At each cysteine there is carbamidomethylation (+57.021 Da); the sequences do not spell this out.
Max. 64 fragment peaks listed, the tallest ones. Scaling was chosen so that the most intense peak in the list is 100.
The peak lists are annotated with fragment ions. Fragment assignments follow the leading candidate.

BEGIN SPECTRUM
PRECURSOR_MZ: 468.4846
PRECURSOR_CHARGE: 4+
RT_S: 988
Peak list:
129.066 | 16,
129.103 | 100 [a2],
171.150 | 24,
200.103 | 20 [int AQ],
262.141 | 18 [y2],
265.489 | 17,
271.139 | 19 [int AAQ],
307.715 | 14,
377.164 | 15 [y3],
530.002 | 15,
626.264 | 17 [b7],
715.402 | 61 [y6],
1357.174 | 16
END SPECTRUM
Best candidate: GVHAM[Oxidation]GGM[Oxidation]AAQIPIKDDK [uncertain, 60%]

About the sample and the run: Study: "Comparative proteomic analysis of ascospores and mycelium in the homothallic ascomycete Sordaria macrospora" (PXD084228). organism=Sordaria macrospora. The peptides come from proteins digested with trypsin. Spectra from Q Exactive HF, fragmentation method HCD.